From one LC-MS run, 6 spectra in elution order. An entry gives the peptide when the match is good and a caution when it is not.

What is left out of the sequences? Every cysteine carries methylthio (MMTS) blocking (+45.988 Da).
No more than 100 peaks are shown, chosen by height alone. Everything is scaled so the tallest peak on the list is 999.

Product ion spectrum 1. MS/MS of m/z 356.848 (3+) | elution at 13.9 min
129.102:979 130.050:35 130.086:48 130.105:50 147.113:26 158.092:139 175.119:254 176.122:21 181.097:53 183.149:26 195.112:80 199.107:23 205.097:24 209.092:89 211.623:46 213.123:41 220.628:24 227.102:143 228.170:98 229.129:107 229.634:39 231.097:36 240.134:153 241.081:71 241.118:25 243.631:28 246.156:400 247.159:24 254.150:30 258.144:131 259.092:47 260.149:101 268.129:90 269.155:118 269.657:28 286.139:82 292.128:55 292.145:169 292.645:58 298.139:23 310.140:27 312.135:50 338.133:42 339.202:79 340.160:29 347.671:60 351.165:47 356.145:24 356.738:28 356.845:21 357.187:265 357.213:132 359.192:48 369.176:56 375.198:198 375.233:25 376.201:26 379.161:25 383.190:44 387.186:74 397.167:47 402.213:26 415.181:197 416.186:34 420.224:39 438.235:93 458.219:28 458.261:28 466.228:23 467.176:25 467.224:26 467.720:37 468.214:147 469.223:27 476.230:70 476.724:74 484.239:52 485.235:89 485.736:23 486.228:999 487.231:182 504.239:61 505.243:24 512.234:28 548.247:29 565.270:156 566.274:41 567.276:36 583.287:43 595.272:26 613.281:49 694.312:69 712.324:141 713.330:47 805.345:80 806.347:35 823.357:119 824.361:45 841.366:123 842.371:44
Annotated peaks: 486.228 -> y4 | 246.156 -> y2 | 357.187 -> y3-H2O | 175.119 -> y1 | 375.198 -> y3 | 487.231 -> y4 13C | 292.145 -> y5^2+ | 565.270 -> y5-H2O | 240.134 -> int. KE-H2O | 227.102 -> int. EP | 712.324 -> y6 | 158.092 -> y1-NH3 | 258.144 -> int. KE | 841.366 -> y7 | 823.357 -> y7-H2O | 229.129 -> y2-NH3 | 228.170 -> b2 | 485.235 -> y8^2+ | 209.092 -> int. PE[-18.0106] | 339.202 -> b3-H2O | 387.186 -> int. KEE | 476.724 -> y8-NH3^2+ | 241.081 -> int. E[-18.0106]E | 476.230 -> y8-H2O^2+ | 694.312 -> y6-H2O | 347.671 -> b6^2+ | 292.645 -> y5^2+ 13C | 369.176 -> int. KEE-H2O | 181.097 -> int. PE[-18.0106]-CO | 484.239 -> int. KEEP | 259.092 -> int. EE | 713.330 -> y6 13C | 824.361 -> y7-H2O 13C | 842.371 -> y7 13C | 583.287 -> y5 | 338.133 -> int. EPE[-18.0106] | 566.274 -> y5-H2O 13C | 231.097 -> int. EE-CO | 243.631 -> b4^2+ | 376.201 -> y3 13C | 467.176 -> int. EEPE[-18.0106] | 247.159 -> y2 13C | 356.145 -> int. EEP | 485.736 -> y8^2+ 13C | 199.107 -> int. EP-CO | 176.122 -> y1 13C
Rank 1: VKEEPE[-18.0106]EAR
P(correct): 80%
Competing matches: VKEEPEE[-18.0106]AR, 5%
These differ only in where the modification sits.

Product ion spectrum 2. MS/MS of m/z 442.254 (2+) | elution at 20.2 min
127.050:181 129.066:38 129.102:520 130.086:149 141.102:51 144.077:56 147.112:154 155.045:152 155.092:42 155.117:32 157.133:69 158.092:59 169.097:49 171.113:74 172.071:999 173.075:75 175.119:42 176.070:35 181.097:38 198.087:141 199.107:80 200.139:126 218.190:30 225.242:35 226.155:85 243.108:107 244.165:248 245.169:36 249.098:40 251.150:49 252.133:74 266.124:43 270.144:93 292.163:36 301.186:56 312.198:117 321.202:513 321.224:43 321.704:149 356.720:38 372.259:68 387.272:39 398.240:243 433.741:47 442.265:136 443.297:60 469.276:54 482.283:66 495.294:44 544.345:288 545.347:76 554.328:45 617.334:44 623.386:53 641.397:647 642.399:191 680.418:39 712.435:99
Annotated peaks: 172.071 -> b2 | 641.397 -> y6 | 129.102 -> y1-H2O | 321.202 -> y6^2+ | 544.345 -> y5 | 244.165 -> y2 | 398.240 -> int. PTAK | 642.399 -> y6 13C | 147.112 -> y1 | 155.045 -> b2-NH3 | 321.704 -> y6^2+ 13C | 130.086 -> y1-NH3 | 200.139 -> int. AK | 312.198 -> y6-H2O^2+ | 243.108 -> b3 | 712.435 -> y7 | 270.144 -> int. APT | 226.155 -> y2-H2O | 199.107 -> int. PT | 545.347 -> y5 13C | 173.075 -> b2 13C | 252.133 -> int. APT-H2O | 171.113 -> int. PT-CO | 372.259 -> y3 | 301.186 -> int. TAK | 144.077 -> a2 | 623.386 -> y6-H2O | 141.102 -> int. AP-CO | 169.097 -> int. AP | 433.741 -> parent-NH3^2+ | 495.294 -> int. PTAKP | 356.720 -> y7^2+ | 181.097 -> int. PT-H2O | 245.169 -> y2 13C
Rank 1: GNAPTAKPK
P(correct): 99%

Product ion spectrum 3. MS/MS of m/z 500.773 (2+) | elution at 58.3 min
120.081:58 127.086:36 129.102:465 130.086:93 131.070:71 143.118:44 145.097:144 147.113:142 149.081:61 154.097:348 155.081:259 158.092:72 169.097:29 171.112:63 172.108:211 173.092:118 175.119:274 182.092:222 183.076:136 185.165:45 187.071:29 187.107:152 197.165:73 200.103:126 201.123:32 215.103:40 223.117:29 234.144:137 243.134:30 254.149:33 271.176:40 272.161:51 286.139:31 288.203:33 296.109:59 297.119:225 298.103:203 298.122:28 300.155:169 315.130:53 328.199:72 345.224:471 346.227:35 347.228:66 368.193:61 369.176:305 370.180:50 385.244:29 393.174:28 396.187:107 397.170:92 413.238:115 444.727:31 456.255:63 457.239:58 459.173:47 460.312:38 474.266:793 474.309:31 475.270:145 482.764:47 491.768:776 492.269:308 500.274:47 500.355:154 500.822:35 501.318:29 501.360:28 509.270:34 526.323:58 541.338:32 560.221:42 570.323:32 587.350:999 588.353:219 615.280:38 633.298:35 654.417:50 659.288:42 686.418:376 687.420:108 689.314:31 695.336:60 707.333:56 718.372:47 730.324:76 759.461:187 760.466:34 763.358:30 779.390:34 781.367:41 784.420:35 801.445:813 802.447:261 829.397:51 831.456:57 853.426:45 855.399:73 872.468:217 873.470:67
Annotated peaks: 587.350 -> y5 | 801.445 -> y7 | 474.266 -> y4 | 491.768 -> parent-H2O^2+ | 345.224 -> y3 | 686.418 -> y6 | 492.269 -> parent-H2O^2+ 13C | 175.119 -> y1 | 802.447 -> y7 13C | 297.119 -> b3-H2O | 182.092 -> b2-H2O | 588.353 -> y5 13C | 172.108 -> a2 | 298.103 -> b3-NH3 | 300.155 -> int. IEG | 187.107 -> int. DV-CO | 475.270 -> y4 13C | 183.076 -> b2-NH3 | 200.103 -> b2 | 413.238 -> int. IEGL | 687.420 -> y6 13C | 396.187 -> b4-H2O | 397.170 -> b4-NH3 | 328.199 -> y3-NH3 | 158.092 -> y1-NH3 | 456.255 -> y4-H2O | 171.112 -> int. GL | 695.336 -> b7-H2O | 457.239 -> y4-NH3 | 315.130 -> b3 | 143.118 -> int. GL-CO | 215.103 -> int. DV | 271.176 -> y2-NH3 | 346.227 -> y3 13C | 784.420 -> y7-NH3 | 509.270 -> b5-H2O | 288.203 -> y2 | 570.323 -> y5-NH3 | 286.139 -> int. ADV | 243.134 -> int. IE | 187.071 -> int. AD | 298.122 -> b3-H2O 13C
Rank 1: QADVIEGLR
P(correct): 99%

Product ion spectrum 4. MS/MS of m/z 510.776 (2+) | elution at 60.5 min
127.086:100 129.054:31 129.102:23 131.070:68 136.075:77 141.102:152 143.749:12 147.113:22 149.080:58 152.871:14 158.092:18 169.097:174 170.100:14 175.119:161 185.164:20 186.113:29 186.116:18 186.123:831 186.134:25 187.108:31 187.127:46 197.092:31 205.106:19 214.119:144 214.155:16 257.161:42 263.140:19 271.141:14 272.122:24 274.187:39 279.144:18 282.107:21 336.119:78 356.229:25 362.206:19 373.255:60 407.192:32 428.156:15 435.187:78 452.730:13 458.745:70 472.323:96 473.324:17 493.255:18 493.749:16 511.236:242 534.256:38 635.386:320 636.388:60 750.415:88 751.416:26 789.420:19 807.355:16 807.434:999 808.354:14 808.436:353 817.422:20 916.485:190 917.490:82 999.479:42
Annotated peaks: 807.434 -> y7 | 186.123 -> a2 | 808.436 -> y7 13C | 635.386 -> y5 | 175.119 -> y1 | 214.119 -> b2 | 472.323 -> y4 | 750.415 -> y6 | 435.187 -> int. VGDY | 336.119 -> int. GDY | 136.075 -> Imm-Y | 636.388 -> y5 13C | 373.255 -> y3 | 187.127 -> a2 13C | 257.161 -> y2-NH3 | 274.187 -> y2 | 197.092 -> b2-NH3 | 751.416 -> y6 13C | 356.229 -> y3-NH3 | 272.122 -> int. VGD | 789.420 -> y7-H2O | 263.140 -> int. YV | 362.206 -> int. YVV | 158.092 -> y1-NH3 | 473.324 -> y4 13C | 271.141 -> b3
Rank 1: NVGDYVVVR
P(correct): 99%

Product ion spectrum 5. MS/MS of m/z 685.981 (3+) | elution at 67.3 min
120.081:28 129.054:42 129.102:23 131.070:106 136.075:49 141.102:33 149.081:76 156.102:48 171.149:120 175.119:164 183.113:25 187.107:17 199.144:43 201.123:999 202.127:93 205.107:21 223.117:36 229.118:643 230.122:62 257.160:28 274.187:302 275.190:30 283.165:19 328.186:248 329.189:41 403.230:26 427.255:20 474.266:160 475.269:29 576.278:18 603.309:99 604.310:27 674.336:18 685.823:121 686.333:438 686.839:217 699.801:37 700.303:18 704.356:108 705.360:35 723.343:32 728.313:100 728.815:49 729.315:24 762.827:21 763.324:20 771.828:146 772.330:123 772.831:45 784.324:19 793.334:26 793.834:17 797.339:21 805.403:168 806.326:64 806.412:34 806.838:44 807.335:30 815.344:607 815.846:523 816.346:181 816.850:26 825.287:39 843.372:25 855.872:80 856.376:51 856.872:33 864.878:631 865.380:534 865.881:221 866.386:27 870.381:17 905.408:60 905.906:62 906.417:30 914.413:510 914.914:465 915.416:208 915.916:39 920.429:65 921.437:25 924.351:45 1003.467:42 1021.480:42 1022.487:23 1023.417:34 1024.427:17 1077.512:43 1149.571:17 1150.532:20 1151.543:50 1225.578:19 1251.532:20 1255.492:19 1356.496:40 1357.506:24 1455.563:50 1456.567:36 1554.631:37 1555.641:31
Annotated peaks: 201.123 -> a2 | 229.118 -> b2 | 864.878 -> y16^2+ | 815.344 -> y15^2+ | 865.380 -> y16^2+ 13C | 815.846 -> y15^2+ 13C | 914.413 -> y17^2+ | 914.914 -> y17^2+ 13C | 274.187 -> y2 | 328.186 -> b3 | 865.881 -> y16^2+ 13C2 | 915.416 -> y17^2+ 13C2 | 816.346 -> y15^2+ 13C2 | 805.403 -> y7 | 175.119 -> y1 | 474.266 -> y4 | 771.828 -> y14^2+ | 772.330 -> y14^2+ 13C | 171.149 -> int. VV-CO | 704.356 -> y6 | 728.313 -> y13^2+ | 603.309 -> y5 | 202.127 -> a2 13C | 855.872 -> y16-H2O^2+ | 920.429 -> y8 | 905.906 -> y17-H2O^2+ 13C | 230.122 -> b2 13C | 905.408 -> y17-H2O^2+ | 856.376 -> y16-H2O^2+ 13C | 728.815 -> y13^2+ 13C | 772.831 -> y14^2+ 13C2 | 806.838 -> y15-NH3^2+ | 199.144 -> int. VV | 1021.480 -> y9 | 1003.467 -> y9-H2O | 329.189 -> b3 13C | 915.916 -> y17^2+ 13C3 | 699.801 -> y12^2+ | 705.360 -> y6 13C | 806.412 -> y7 13C | 856.872 -> y16-H2O^2+ 13C2 | 807.335 -> y15-NH3^2+ 13C | 275.190 -> y2 13C | 475.269 -> y4 13C | 257.160 -> y2-NH3 | 604.310 -> y5 13C | 866.386 -> y16^2+ 13C3 | 816.850 -> y15^2+ 13C3 | 403.230 -> y3 | 921.437 -> y8 13C | 729.315 -> y13^2+ 13C2 | 1022.487 -> y9 13C | 762.827 -> y14-H2O^2+ | 1251.532 -> b12 | 763.324 -> y14-H2O^2+ 13C | 427.255 -> b4 | 700.303 -> y12^2+ 13C | 187.107 -> int. VS
Rank 1: DIVVSSGPEETDTTEAEVR with a sodium ion in place of a proton (+21.982 Da); the site is not settled
P(correct): 90%

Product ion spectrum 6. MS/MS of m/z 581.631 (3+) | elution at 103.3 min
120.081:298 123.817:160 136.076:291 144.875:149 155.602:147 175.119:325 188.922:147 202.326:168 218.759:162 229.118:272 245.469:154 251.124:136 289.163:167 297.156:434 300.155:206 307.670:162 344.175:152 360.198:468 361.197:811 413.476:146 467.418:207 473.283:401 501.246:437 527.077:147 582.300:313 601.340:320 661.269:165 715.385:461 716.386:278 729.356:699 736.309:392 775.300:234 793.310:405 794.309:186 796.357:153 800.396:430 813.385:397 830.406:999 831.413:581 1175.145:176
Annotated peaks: 830.406 -> y7 | 729.356 -> b7 | 831.413 -> y7 13C | 360.198 -> y3 | 715.385 -> y6 | 501.246 -> b5 | 297.156 -> b3 | 800.396 -> b8 | 473.283 -> y4 | 813.385 -> y7-NH3 | 175.119 -> y1 | 601.340 -> y5 | 120.081 -> Imm-F | 716.386 -> y6 13C | 229.118 -> int. LD | 300.155 -> int. LDA | 289.163 -> y2
Rank 1: PAQGFLDAIDNQLANR
P(correct): 99%

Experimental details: Sample organism: Marchantia polymorpha. Proteins were cut into peptides with trypsin. For these measurements the instrument was Orbitrap Exploris 480 and fragmentation was done by HCD.